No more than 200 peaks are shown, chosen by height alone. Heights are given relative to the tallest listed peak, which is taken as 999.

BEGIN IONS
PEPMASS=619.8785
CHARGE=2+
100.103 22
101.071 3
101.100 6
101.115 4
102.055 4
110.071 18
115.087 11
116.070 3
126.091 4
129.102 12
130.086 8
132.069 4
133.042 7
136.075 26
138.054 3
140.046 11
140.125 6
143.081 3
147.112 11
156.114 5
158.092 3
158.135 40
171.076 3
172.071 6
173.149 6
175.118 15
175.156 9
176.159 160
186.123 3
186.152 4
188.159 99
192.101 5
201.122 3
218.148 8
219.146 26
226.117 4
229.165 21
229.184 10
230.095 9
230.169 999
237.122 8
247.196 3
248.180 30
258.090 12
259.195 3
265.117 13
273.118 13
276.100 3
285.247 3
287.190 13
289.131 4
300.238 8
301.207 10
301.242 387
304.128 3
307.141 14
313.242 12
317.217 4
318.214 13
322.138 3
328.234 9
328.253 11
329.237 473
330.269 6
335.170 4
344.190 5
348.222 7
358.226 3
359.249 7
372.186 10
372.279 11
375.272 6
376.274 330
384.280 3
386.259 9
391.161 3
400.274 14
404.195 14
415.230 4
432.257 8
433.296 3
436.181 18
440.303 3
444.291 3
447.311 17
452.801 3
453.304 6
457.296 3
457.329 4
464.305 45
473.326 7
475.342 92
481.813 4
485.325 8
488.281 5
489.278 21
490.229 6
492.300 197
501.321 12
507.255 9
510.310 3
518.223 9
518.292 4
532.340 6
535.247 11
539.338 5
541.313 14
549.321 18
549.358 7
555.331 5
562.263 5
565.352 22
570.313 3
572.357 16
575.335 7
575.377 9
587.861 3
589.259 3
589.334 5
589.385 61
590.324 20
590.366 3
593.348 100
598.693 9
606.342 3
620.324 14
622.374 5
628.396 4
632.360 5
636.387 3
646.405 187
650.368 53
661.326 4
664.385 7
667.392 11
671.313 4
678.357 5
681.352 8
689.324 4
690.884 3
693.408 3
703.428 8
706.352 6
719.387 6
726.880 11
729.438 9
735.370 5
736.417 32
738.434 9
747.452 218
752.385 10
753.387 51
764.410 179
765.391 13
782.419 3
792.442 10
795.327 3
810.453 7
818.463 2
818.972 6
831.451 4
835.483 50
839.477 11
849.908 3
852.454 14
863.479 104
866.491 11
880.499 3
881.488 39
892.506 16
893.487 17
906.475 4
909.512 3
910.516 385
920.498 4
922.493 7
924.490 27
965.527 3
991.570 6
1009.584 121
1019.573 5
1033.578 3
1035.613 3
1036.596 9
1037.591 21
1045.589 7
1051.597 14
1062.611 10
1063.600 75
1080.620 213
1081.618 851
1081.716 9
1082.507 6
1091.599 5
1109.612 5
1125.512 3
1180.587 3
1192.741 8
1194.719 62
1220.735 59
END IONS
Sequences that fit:
  (tmt)-VYTGNVK(tmt) [near certain, 99%]
PTMs: a TMT 6/10/11-plex tag on the N-terminus and a TMT 6/10/11-plex tag on K7
Monoisotopic mass: 1237.7436 Da
Precursor mass error: -0.9 ppm
Source protein: Multifunctional fusion protein (NEMVEDRAFT_v1g186547, A7S7A5)
Protein positions: 62-68
Observed mass: 1237.742 Da
Stretches of unproven order: none
Peak assignments: y1+ +K(tmt) 376.27, y2+ +V 475.34, y3+ +N 589.39, y4+ +G 646.41, y5+ +T 747.45, y6+ +Y 910.52, b1+ +(tmt)-V 329.24, b2+ +Y 492.30, b3+ +T 593.35, b4+ +G 650.37, b5+ +N 764.41, b6+ +V 863.48, y1-NH3+ 359.25, y2-H2O+ 457.33, y3-NH3+ 572.36, y4-H2O+ 628.40, y5-H2O+ 729.44, y6-H2O+ 892.51, y6-NH3+ 893.49, b3-H2O+ 575.34, b4-H2O+ 632.36, a1+ 301.24, a2+ 464.31, a3+ 565.35, a4+ 622.37, a5+ 736.42, a6+ 835.48, int. GN 172.07, int. YT-CO 237.12, int. YT 265.12, int. TGN 273.12, int. YTG-H2O 304.13, int. YTG 322.14, int. TGNV 372.19, int. YTGN 436.18, imm(Y) 136.08, intact tag 230.17

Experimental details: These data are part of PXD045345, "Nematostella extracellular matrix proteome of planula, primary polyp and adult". Sample organism: Nematostella vectensis. The sample: material: decellularized mesoglea (extracellular matrix). The enzyme used for digestion was trypsin. Spectra from Q Exactive.